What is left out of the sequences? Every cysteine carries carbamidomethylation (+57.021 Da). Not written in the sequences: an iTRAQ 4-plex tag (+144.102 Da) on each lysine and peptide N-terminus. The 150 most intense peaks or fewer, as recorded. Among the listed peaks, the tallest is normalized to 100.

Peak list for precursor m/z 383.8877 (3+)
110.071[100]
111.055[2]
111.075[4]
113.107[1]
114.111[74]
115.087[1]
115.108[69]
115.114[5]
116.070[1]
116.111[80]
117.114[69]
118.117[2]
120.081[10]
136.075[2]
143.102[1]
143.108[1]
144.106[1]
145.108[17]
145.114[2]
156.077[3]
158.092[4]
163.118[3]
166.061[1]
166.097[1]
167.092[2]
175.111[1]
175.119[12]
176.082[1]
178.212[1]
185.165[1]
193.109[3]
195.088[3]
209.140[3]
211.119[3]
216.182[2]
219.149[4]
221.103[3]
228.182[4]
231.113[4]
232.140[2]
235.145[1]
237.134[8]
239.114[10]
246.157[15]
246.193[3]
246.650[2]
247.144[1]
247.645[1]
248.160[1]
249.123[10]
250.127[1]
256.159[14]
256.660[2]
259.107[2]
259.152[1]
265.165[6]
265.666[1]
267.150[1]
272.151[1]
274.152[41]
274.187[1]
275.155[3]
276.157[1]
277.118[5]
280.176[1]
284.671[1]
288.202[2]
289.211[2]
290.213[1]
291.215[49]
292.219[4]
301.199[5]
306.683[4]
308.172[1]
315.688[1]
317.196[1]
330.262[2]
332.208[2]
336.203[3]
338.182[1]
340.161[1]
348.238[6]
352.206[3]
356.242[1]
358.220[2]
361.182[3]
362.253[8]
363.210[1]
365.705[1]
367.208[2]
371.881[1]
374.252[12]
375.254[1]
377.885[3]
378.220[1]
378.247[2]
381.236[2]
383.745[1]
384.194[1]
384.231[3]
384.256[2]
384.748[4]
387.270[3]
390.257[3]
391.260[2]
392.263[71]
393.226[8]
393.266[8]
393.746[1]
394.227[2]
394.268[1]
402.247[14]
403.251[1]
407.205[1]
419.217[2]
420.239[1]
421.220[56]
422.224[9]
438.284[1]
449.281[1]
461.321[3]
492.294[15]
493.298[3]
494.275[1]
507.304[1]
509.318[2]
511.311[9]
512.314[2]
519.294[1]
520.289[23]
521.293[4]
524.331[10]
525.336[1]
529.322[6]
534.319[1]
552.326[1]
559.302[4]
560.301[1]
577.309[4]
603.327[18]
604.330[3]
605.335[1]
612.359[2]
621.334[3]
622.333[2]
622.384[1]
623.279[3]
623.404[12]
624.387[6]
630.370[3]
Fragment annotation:
ion	m/z
y1 +K	291.215
y2 +T	392.263
y3 +H	529.322
y3^2	265.165
y4 +T	630.370
y4^2	315.688
b1 +E	274.152
b2 +F	421.220
b3 +V	520.289
b4 +T	621.334
y1-17	274.187
y2-18	374.252
y3-18	511.311
y3-18^2	256.159
y4-18	612.359
y4-18^2	306.683
b4-18	603.327
a1	246.157
a2	393.226
a3	492.294
precursor-18^3	377.885
internal-TH-28	211.119
internal-FV-28	219.149
internal-TH-18	221.103
internal-TH	239.114
internal-FV	247.144
internal-VTH	338.182
internal-THT	340.161
imm(H)	110.071
imm(F)	120.081
cleaved tag	145.108
reporter ion	114.111
reporter ion	115.108
reporter ion	115.114
reporter ion	116.111
reporter ion	117.114
imm(H)+i	111.075
reporter ion+i	118.117
y3-18^2+i	256.660
y3^2+i	265.666
b1+i	275.155
b1+2i	276.157
y1+i	292.219
y2-18+i	375.254
precursor-18^3+i	378.220
y2+i	393.266
a2+i	394.227
y2+2i	394.268
b2+i	422.224
a3+i	493.298
y3-18+i	512.314
b3+i	521.293
b4-18+i	604.330
b4-18+2i	605.335
b4+i	622.333
First choice: EFVTHTK
Confidence: confident
Other contenders: -
Modifications: only the fixed ones | Formula: C47[13C]6H84N12[15N]2O14 | Mass error: -1.8 ppm | Protein match: Cytosol aminopeptidase (Lap3, Q9CPY7) | Position in protein: 470-476 | Taxon: Mus musculus | Precursor neutral mass: 1148.641 Da

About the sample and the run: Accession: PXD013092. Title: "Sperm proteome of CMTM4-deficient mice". organism=Mus musculus. Sample details: material: sperm; itraq mix: Cmtm4 knockout and wild type. For digestion, trypsin was used. Acquired on Q Exactive.